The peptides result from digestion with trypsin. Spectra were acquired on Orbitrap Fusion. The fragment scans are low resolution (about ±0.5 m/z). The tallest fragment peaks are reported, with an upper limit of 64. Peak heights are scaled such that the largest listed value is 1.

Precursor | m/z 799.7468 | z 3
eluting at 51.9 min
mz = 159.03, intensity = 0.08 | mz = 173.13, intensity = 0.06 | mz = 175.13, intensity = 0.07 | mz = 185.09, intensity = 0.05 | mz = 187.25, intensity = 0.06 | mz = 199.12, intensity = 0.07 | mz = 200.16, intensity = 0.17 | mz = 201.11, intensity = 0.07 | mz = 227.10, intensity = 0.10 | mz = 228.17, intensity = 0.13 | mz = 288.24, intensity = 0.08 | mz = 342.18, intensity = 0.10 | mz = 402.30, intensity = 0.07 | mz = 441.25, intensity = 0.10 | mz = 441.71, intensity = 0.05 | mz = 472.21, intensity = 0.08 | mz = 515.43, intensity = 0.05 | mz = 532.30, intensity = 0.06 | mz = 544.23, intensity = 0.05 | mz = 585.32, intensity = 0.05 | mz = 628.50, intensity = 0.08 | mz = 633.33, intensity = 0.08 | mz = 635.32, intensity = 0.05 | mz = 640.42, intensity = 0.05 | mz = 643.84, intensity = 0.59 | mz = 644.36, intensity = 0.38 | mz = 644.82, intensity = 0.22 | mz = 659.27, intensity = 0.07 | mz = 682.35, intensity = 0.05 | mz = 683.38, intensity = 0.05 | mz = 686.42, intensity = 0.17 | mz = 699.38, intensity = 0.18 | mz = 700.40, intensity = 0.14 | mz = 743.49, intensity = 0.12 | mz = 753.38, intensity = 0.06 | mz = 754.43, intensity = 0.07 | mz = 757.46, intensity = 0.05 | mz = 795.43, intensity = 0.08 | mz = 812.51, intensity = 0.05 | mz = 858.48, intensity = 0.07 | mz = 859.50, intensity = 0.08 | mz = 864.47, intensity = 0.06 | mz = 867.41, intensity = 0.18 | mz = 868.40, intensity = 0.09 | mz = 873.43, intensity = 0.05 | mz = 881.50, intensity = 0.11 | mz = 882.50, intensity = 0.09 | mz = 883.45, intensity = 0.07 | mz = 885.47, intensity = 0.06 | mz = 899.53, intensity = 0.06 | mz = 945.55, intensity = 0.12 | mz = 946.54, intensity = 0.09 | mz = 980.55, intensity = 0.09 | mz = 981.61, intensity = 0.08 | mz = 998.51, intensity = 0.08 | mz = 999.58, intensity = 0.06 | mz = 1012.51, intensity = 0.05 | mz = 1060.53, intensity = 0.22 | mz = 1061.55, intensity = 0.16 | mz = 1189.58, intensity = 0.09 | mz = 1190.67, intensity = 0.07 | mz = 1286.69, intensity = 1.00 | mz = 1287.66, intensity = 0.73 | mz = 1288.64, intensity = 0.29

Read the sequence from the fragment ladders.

Precursor record: m/z 799.7468 | charge 3+ | neutral mass 2396.219 Da.

y series | from C-terminus | start H2O + H+ (19.018):
y1 175.13: +156.11 = R
y2 288.24: +113.11 = L/I
y3 402.30: +114.06 = N
y4 515.43: +113.13 = L/I
y5 628.50: +113.07 = L/I
y6 743.49: +114.99 = D
y7 858.48: +114.99 = D
y8 945.55: +87.07 = S
y9 1060.53: +114.98 = D
y10 1189.58: +129.05 = E
y11 1286.69: +97.11 = P
Delta mass, final y ion to intact peptide (MH+): 1110.54 = a gap, left open

Reading the b ions from the N-terminus, with a proton (1.007) as the start:
b2 228.17: +227.16 = a gap (could be A + R, or K/Q + V, or L/I + N, in either order)
b4 472.21: +244.04 = a gap (could be D + E, or F + P, or L/I + M, or M(+15.99) + P, in either order)
b6 699.38: +227.17 = a gap (could be A + R, or K/Q + V, or L/I + N, in either order)
b7 812.51: +113.13 = L/I
b8 899.53: +87.02 = S
b9 998.51: +98.98 = V

Across the two ladders, b 998.51 to the complement of y 1286.69: 113.03 = L/I

Combined: [227.16][244.04][227.17]LSVLPEDSDDLLNLR. These steps give only the mass of each gap. I and L are not distinguished.

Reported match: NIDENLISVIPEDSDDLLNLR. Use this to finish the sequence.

227.16 = NI (calculated 227.127)
244.04 = DE (calculated 244.070)
227.17 = NL (calculated 227.127)
Total: 2396.207 Da calculated, 2396.219 Da from the precursor.

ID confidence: secure
Peak labels: 1286.69 [y11], 1287.66 [y11 M+1], 643.84 [y11^2], 1060.53 [y9], 699.38 [b6], 200.16 [a2], 1061.55 [y9 M+1], 228.17 [b2], 945.55 [y8], 743.49 [y6], 881.50 [b8-18], 980.55 [b9-18], 1189.58 [y10], 946.54 [y8 M+1], 795.43 [b7-17], 628.50 [y5], 998.51 [b9], 472.21 [b4], 288.24 [y2], 402.30 [y3], 858.48 [y7], 175.13 [y1], 999.58 [b9 M+1], 899.53 [b8], 885.47 [b16^2], 682.35 [b6-17], 812.51 [b7], 515.43 [y4]